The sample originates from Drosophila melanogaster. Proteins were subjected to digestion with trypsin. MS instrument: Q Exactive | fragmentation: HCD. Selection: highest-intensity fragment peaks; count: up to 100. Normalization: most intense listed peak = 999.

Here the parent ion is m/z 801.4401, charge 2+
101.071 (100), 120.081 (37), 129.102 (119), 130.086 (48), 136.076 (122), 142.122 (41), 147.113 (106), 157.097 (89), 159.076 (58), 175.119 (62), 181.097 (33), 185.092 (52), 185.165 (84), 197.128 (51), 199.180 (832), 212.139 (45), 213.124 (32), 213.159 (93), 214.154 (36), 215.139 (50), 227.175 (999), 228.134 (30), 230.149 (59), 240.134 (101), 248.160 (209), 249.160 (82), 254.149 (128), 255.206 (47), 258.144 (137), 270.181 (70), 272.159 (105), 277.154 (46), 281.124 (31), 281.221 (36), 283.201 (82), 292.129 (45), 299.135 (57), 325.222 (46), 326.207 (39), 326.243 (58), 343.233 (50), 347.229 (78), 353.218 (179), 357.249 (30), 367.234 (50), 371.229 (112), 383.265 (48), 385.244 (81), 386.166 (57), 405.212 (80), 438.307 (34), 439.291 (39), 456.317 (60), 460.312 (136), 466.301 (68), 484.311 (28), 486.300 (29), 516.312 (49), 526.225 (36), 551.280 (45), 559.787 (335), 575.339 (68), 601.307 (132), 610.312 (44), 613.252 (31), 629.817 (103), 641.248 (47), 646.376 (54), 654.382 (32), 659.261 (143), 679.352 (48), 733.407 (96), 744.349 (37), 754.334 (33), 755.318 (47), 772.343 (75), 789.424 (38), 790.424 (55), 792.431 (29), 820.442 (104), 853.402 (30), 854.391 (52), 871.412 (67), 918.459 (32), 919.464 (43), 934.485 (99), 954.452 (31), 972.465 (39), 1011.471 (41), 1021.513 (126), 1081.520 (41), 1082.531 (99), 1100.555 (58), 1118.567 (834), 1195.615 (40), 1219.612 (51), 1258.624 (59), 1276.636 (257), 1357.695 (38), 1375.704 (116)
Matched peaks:
y1+ 147.113
y2+ 248.160
y3+ 347.229
y4+ 460.312
y5+ 575.339
y6+ 646.376
y7+ 733.407
y8+ 820.442
y9+ 934.485
y10+ 1021.513
y11+ 1118.567
y11++ 559.787
y12+ 1219.612
y12++ 610.312
y13+ 1276.636
y14+ 1375.704
b2+ 227.175
b3+ 326.243
b4+ 383.265
b5+ 484.311
y1-H2O+ 129.102
y1-NH3+ 130.086
y2-H2O+ 230.149
y11-H2O+ 1100.555
y12-H2O++ 601.307
y13-H2O+ 1258.624
y13-H2O++ 629.817
y14-H2O+ 1357.695
y14-H2O++ 679.352
b5-H2O+ 466.301
a2+ 199.180
a5+ 456.317
precursor-H2O++ 792.431
internal VG 157.097
internal GT 159.076
internal PS 185.092
internal LV-CO 185.165
internal LV 213.159
internal VGT-H2O 240.134
internal VGT 258.144
internal LVG 270.181
internal PSN-H2O 281.124
internal PSN 299.135
internal LVGT 371.229
internal PSNS 386.166
Peptide call: ILVGTPSNSSADLVTK, probability 0.99
Mods: none | Error: -1.0 ppm | Measured neutral mass: 1600.866 Da